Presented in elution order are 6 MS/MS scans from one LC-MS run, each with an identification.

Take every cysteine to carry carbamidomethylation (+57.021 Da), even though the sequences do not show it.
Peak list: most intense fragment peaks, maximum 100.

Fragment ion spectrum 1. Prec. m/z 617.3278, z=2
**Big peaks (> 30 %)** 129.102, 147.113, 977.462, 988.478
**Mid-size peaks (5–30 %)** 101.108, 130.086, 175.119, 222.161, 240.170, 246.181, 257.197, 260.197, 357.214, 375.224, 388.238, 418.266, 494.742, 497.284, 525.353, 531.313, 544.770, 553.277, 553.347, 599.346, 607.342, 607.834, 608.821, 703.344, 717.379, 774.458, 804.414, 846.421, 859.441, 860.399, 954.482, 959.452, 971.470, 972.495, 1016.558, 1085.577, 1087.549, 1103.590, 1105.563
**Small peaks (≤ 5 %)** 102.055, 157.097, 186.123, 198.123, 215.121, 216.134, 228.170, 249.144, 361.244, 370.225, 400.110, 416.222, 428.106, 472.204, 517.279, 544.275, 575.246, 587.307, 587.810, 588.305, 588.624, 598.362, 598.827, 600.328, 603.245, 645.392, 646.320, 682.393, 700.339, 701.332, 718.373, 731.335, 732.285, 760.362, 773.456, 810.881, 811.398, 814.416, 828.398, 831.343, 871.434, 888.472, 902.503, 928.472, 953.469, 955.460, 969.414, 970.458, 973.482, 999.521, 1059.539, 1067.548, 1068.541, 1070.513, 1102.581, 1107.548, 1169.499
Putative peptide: KKMEADGVEVK, 99%
Formula: C52H92N14O18S; Calculated monoisotopic mass: 1232.6435 Da; Precursor mass error: -2.0 ppm; Order not fixed by the main ion series: A5-D6
Identified fragments: 129.102 is y1-H2O | 977.462 is y9 | 147.113 is y1 | 988.478 is b9 | 246.181 is y2 | 1105.563 is y10 | 553.277 is y10²⁺ | 846.421 is y8 | 130.086 is y1-NH3 | 1087.549 is b10 | 531.313 is y5 | 257.197 is b2 | 717.379 is y7 | 608.821 is p-NH3²⁺ | 859.441 is b8 | 703.344 is b6 | 375.224 is y3 | 101.108 is a1 | 357.214 is y3-H2O | 494.742 is b9²⁺ | 959.452 is y9-H2O | 388.238 is b3 | 544.770 is y10-NH3²⁺ | 240.170 is b2-NH3 | 517.279 is b4 | 370.225 is b3-H2O | 760.362 is b7 | 102.055 is E immonium | 228.170 is y2-H2O | 544.275 is b10²⁺ | 157.097 is internal GV | 1070.513 is b10-NH3
Probably mixed in: KSNQQNLGTIK [z=2] - 216.134 is b2 | 260.197 is y2 | 361.244 is y3 | 418.266 is y4 | 645.392 is y6 | 700.339 is b6 | 773.456 is y7 | 1102.581 is y10

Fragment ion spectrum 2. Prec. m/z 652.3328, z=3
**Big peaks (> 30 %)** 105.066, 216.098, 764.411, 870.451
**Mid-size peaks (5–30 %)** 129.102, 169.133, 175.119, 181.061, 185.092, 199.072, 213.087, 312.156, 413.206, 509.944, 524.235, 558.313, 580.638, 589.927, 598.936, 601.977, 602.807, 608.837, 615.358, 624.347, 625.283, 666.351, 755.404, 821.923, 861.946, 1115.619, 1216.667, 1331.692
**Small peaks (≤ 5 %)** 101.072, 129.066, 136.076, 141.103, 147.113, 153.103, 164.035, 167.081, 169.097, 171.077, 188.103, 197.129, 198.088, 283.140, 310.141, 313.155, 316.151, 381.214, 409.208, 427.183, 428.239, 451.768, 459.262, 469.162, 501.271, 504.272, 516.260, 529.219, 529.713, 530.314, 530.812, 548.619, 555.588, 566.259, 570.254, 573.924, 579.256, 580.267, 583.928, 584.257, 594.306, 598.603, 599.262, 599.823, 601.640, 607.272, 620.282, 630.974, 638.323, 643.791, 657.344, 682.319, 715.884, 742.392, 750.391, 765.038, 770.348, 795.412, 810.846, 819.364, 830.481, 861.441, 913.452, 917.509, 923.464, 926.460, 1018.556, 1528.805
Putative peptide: SQPDPVDTPTSSKPQSKR, 99%
Formula: C81H135N25O31; Calculated monoisotopic mass: 1953.9756 Da; Precursor mass error: +0.5 ppm; Order not fixed by the main ion series: S1-Q2, S12-K13, P14-K17
Identified fragments: 764.411 is y14²⁺ | 870.451 is y16²⁺ | 216.098 is b2 | 1115.619 is y10 | 213.087 is internal PD | 580.638 is y16³⁺ | 666.351 is y12²⁺ | 615.358 is y5 | 608.837 is y11²⁺ | 558.313 is y10²⁺ | 821.923 is y15²⁺ | 185.092 is internal PD-CO | 175.119 is y1 | 312.156 is internal DPV | 1216.667 is y11 | 524.235 is internal PDPVD | 755.404 is y14-H2O²⁺ | 1331.692 is y12 | 199.072 is b2-NH3 | 169.133 is internal PV-CO | 413.206 is internal PVDT | 861.946 is y16-NH3²⁺ | 625.283 is internal PDPVDT | 715.884 is y13²⁺ | 861.441 is y16-H2O²⁺ | 316.151 is internal VDT | 197.129 is internal PV | 607.272 is b6-NH3 | 310.141 is internal PDP | 409.208 is internal PDPV | 830.481 is y7 | 188.103 is a2 | 1018.556 is y9 | 198.088 is b2-H2O | 917.509 is y8 | 657.344 is y12-H2O²⁺ | 427.183 is internal DPVD | 101.072 is Q immonium | 459.262 is y8²⁺

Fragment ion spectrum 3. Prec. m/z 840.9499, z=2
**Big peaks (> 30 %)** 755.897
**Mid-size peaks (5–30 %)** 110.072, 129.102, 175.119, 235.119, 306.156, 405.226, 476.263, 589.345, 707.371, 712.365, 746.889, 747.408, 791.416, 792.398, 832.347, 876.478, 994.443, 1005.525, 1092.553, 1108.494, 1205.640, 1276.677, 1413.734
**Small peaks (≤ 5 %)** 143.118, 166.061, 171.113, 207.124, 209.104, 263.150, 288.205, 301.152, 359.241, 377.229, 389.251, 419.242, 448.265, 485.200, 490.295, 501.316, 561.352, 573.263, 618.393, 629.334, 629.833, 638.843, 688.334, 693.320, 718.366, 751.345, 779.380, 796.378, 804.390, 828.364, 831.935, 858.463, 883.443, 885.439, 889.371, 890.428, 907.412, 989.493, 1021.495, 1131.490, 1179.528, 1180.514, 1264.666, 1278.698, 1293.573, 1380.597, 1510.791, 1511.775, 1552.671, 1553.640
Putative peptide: VAPHALSEEEKTTLR, 99%
Formula: C72H121N21O25; Calculated monoisotopic mass: 1679.8842 Da; Precursor mass error: +0.6 ppm; Order not fixed by the main ion series: none
Identified fragments: 755.897 is y13²⁺ | 1092.553 is y9 | 1276.677 is y11 | 1205.640 is y10 | 235.119 is internal PH | 707.371 is y12²⁺ | 476.263 is b5 | 791.416 is y14²⁺ | 175.119 is y1 | 306.156 is internal APH | 589.345 is b6 | 405.226 is b4 | 1413.734 is y12 | 746.889 is y13-H2O²⁺ | 110.072 is H immonium | 1005.525 is y8 | 876.478 is y7 | 618.393 is y5 | 207.124 is internal PH-CO | 638.843 is y11²⁺ | 377.229 is a4 | 419.242 is internal PHAL | 490.295 is y4 | 448.265 is a5 | 629.833 is y11-H2O²⁺ | 209.104 is internal HA | 171.113 is b2 | 1510.791 is y13 | 288.205 is y2 | 143.118 is a2 | 389.251 is y3 | 858.463 is y7-H2O | 561.352 is a6

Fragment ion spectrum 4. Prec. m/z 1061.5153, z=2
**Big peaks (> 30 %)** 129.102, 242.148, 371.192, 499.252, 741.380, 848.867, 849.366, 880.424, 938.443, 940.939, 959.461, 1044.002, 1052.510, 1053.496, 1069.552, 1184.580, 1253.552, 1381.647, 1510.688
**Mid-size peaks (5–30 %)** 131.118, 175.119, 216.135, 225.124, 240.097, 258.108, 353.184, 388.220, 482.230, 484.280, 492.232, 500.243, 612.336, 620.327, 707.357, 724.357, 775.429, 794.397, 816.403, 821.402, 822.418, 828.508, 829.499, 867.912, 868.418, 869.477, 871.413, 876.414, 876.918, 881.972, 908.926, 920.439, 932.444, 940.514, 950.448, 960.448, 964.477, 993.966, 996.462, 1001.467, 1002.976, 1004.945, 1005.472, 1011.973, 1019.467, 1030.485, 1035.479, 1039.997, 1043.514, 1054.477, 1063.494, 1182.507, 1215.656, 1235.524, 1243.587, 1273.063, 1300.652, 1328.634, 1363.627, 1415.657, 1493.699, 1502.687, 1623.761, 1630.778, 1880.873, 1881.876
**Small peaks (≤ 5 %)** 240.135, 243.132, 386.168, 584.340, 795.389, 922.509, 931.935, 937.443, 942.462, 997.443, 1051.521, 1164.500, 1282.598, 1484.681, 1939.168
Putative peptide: LQEQLEKAEDGSSSKEGTSV, 99%
Formula: C86H144N24O38; Calculated monoisotopic mass: 2121.0073 Da; Precursor mass error: +4.1 ppm; Order not fixed by the main ion series: L1-Q2, G11-S12
Identified fragments: 1052.510 is p-H2O²⁺ | 938.443 is y10 | 1184.580 is b10 | 242.148 is b2 | 880.424 is b16²⁺ | 1253.552 is y13 | 959.461 is b18²⁺ | 1381.647 is y14 | 940.939 is y18²⁺ | 499.252 is b4 | 371.192 is b3 | 1510.688 is y15 | 1069.552 is b9 | 741.380 is b6 | 1182.507 is y12 | 940.514 is b8 | 612.336 is b5 | 620.327 is y6 | 1002.976 is b19²⁺ | 1623.761 is y16 | 1630.778 is b15 | 707.357 is y7 | 794.397 is y8 | 492.232 is y5 | 871.413 is b16-H2O²⁺ | 258.108 is internal QE | 908.926 is b17²⁺ | 950.448 is b18-H2O²⁺ | 876.918 is y17²⁺ isotope | 225.124 is b2-NH3 | 353.184 is b3-H2O | 869.477 is b7 | 1415.657 is b13 | 1881.876 is y18 isotope | 1502.687 is b14 | 1328.634 is b12 | 482.230 is b4-NH3 | 868.418 is y17-NH3²⁺ isotope | 993.966 is b19-H2O²⁺ | 920.439 is y10-H2O | 932.444 is y18-NH3²⁺ | 876.414 is y17²⁺ | 724.357 is b6-NH3 | 996.462 is y19-NH3²⁺ | 216.135 is internal SK | 1880.873 is y18 | 867.912 is y17-NH3²⁺ | 1363.627 is y14-H2O | 1235.524 is y13-H2O | 240.097 is internal QE-H2O | 1035.479 is y11-H2O | 922.509 is b8-H2O | 1164.500 is y12-H2O | 386.168 is internal QEQ | 931.935 is y18-H2O²⁺ | 584.340 is a5 | 243.132 is internal LE | 1484.681 is b14-H2O

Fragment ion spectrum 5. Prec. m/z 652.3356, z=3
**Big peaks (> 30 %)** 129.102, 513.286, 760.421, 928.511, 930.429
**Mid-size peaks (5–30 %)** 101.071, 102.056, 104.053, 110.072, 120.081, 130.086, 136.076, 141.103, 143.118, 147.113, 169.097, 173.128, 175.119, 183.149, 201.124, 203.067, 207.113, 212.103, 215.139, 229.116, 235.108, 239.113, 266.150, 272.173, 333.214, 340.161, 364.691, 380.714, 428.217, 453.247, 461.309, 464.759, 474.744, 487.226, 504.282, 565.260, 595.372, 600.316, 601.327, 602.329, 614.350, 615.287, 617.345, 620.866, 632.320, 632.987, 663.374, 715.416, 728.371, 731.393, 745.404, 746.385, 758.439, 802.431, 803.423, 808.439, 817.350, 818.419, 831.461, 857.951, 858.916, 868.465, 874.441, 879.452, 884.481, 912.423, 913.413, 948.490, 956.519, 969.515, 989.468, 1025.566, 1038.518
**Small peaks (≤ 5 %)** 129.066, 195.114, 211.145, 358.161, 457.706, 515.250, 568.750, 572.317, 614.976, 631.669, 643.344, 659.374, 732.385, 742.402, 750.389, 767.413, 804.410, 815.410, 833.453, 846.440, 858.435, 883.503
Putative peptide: IPNQFQSDPPAPSDKSVK, 98%
Formula: C86H135N23O29; Calculated monoisotopic mass: 1953.9796 Da; Precursor mass error: +2.7 ppm; Order not fixed by the main ion series: I1-P2, N3-Q4, S13-D14, S16-V17
Identified fragments: 513.286 is y10²⁺ | 930.429 is b8 | 760.421 is y7 | 928.511 is y9 | 129.102 is y1-H2O | 1025.566 is y10 | 380.714 is y7²⁺ | 147.113 is y1 | 831.461 is y8 | 120.081 is F immonium | 464.759 is y9²⁺ | 600.316 is b5 | 728.371 is b6 | 101.071 is Q immonium | 453.247 is b4 | 504.282 is y10-H2O²⁺ | 266.150 is internal PPA | 340.161 is internal PNQ | 461.309 is y4 | 912.423 is b8-H2O | 130.086 is y1-NH3 | 913.413 is b8-NH3 | 169.097 is internal PA | 428.217 is internal PSDK | 615.287 is internal PNQFQ | 141.103 is internal PA-CO | 565.260 is internal PPAPSD | 183.149 is a2 | 203.067 is internal SD | 212.103 is internal PN | 333.214 is y3 | 663.374 is y6 | 815.410 is b7 | 211.145 is b2 | 572.317 is a5 | 195.114 is internal PP | 515.250 is internal PSDKS

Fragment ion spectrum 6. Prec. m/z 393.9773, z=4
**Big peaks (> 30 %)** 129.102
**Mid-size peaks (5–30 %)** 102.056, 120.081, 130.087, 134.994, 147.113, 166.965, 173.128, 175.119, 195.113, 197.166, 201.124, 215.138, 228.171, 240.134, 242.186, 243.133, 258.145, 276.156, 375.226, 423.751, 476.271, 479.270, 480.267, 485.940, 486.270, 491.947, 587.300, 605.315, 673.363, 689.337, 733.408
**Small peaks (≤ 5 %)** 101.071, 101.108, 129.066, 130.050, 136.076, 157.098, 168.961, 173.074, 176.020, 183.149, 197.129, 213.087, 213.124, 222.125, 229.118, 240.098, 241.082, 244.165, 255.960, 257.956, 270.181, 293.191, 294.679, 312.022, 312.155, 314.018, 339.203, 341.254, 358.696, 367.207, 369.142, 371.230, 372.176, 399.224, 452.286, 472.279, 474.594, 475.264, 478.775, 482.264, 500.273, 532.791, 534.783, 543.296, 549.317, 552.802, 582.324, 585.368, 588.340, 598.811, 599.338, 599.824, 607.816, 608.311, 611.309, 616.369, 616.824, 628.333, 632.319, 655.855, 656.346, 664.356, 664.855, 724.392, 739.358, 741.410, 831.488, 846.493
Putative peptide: VKLEEQLKETVEK, 99%
Formula: C69H121N17O24; Calculated monoisotopic mass: 1571.8770 Da; Precursor mass error: +1.9 ppm; Order not fixed by the main ion series: none
Identified fragments: 129.102 is y1-H2O | 258.145 is y2-H2O | 147.113 is y1 | 130.087 is y1-NH3 | 102.056 is E immonium | 276.156 is y2 | 605.315 is y5 | 479.270 is y8-NH3²⁺ | 733.408 is y6 | 491.947 is y12³⁺ | 423.751 is y7²⁺ | 476.271 is y4 | 587.300 is y5-H2O | 673.363 is y11²⁺ | 375.226 is y3 | 228.171 is b2 | 616.824 is y10²⁺ | 101.071 is Q immonium | 367.207 is y6²⁺ | 371.230 is internal KLE | 664.855 is y11-NH3²⁺ | 478.775 is y8-H2O²⁺ | 500.273 is internal KLEE | 607.816 is y10-H2O²⁺ | 472.279 is internal LKET | 599.338 is b5 | 358.696 is y6-NH3²⁺ | 846.493 is y7 | 543.296 is y9-H2O²⁺ | 549.317 is b9²⁺ | 101.108 is K immonium | 608.311 is y10-NH3²⁺ | 664.356 is y11-H2O²⁺ | 452.286 is b4-H2O | 341.254 is b3 | 372.176 is internal LEE

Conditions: Organism(s): Homo sapiens. Conditions of this sample: strain: HCC1937; material: cells; extract: HLA class I bound peptides (immunoprecipitation); method: Q Exactive. The fragments were produced by HCD.